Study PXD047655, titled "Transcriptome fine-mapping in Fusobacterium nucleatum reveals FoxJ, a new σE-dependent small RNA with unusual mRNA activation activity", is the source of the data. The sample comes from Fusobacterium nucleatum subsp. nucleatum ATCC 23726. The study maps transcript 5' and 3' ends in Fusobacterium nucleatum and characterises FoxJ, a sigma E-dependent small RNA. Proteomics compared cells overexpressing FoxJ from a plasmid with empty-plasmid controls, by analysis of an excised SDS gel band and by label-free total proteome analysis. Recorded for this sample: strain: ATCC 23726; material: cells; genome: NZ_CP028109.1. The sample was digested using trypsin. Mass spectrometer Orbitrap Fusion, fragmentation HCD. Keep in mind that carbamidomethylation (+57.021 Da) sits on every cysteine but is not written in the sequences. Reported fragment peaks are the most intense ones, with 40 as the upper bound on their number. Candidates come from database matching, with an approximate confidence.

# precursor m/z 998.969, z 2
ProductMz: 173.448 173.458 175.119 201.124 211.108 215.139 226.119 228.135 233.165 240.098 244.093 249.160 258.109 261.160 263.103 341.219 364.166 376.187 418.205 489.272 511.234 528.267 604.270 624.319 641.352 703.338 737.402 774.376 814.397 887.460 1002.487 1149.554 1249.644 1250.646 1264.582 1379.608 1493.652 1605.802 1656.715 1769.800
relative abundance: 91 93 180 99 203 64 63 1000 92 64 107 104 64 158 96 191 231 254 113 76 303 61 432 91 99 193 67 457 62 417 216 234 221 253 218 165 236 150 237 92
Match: VQIYNDDFDIAVGENER
Probability correct: 99%
Formula: C86H129N23O32
Matched intensity: 67%
Backbone bonds with an ion: 13 of 16
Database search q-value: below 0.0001
Organism: Fusobacterium nucleatum
Measured neutral mass: 1995.923 Da
Residues whose order the peaks leave open: V1-Q2, G13-E14, N15-E16
Annotation: 175.12: y(1); 211.11: b(2)-NH3; 228.14: b(2); 244.09: int(EN); 263.10: int(DF); 341.22: b(3); 376.19: int(FDI); 418.21: y(3); 604.27: y(5); 703.34: y(6); 774.38: y(7); 887.46: y(8); 1002.49: y(9); 1149.55: y(10); 1264.58: y(11); 1379.61: y(12); 1493.65: y(13); 1656.72: y(14); 1769.80: y(15)